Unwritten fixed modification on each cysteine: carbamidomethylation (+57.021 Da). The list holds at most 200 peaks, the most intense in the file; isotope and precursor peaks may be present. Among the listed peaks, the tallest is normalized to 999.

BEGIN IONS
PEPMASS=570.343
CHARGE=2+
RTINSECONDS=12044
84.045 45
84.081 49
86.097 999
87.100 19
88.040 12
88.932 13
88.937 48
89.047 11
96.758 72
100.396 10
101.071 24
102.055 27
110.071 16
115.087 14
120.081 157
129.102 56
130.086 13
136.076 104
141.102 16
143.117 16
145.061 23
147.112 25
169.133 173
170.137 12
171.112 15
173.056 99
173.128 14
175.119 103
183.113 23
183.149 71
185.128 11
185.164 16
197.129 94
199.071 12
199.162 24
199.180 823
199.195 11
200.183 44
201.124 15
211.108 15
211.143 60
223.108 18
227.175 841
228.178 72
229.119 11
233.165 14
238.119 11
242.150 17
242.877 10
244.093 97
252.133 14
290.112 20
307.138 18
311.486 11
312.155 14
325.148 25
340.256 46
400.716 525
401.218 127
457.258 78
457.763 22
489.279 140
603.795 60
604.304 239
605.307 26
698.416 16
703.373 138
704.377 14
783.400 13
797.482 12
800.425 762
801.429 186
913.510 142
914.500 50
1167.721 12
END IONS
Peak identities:
y1 +R 175.119
y4 +TNV 489.279
y5 +D 604.304
y6 +V 703.373
y7 +P 800.425
y7²⁺ 400.716
y8 +L 913.510
y8²⁺ 457.258
b2 +LI 227.175
b3 +L 340.256
y7-NH3 783.400
a2 199.180
internal PV-CO 169.133
internal LP-CO 183.149
internal PV 197.129
internal LP 211.143
internal PVD 312.155
imm. L/I 86.097
imm. D 88.040
imm. L/I iso1 87.100
internal PV-CO iso1 170.137
a2 iso1 200.183
b2 iso1 228.178
y7²⁺ iso1 401.218
y8²⁺ iso1 457.763
y5 iso1 605.307
y6 iso1 704.377
y7 iso1 801.429
Putative IDs:
1. LILPVDTNVR (prob. 99%)
Molecular formula: C51H90N14O15 | Share of listed intensity explained: 80% | Bonds covered: 6 of 9 | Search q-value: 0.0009 | Order not fixed by the main ion series: T7-V9

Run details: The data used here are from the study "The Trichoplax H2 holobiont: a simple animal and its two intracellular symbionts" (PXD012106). Organism of origin: Trichoplax sp. H2. Recorded for this sample: material: whole animals. Proteins were cut into peptides with trypsin. Precursors were fragmented using HCD; instrument: Q Exactive.